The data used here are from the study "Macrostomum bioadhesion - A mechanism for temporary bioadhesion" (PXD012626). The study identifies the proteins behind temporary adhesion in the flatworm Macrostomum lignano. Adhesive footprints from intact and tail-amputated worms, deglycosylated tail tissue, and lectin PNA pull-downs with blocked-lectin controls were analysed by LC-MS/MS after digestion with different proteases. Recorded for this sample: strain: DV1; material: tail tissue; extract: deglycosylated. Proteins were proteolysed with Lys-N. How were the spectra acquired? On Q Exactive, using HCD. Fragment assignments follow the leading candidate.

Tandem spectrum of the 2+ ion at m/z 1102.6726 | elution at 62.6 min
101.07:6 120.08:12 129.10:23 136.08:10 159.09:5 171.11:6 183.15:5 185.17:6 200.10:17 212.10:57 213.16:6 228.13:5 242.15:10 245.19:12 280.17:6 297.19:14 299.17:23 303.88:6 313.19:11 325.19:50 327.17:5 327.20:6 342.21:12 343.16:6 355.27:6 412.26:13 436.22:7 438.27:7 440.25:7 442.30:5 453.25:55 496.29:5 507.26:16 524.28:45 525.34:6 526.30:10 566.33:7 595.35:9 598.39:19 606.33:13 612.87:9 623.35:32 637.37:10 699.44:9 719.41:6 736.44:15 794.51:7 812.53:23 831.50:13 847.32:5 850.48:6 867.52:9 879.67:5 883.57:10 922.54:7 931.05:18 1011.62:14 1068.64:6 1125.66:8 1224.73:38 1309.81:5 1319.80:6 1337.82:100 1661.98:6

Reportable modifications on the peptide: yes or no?
No modification to report.

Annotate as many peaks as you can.
245.19: y2
867.52: y8
355.27: b3
442.30: b4
598.39: b6
699.44: b7
812.53: b8
883.57: b9
1011.62: b10
1068.64: b11
1125.66: b12
1224.73: b13
612.87: b13++
1337.82: b14
1661.98: b17
831.50: b17++
931.05: b19++
794.51: b8-H2O
1319.80: b14-H2O
922.54: b19-NH3++
299.17: internal-QAV
313.19: internal-IAQ
325.19: internal-LPN
327.20: internal-GGVL
412.26: internal-IQAV
438.27: internal-LPNI
453.25: internal-PNIQ
524.28: internal-PNIQA
623.35: internal-PNIQAV
101.07: Imm-Q

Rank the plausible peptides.
KLLSGVTIAQGGVLPNIQAVLL, probability 0.99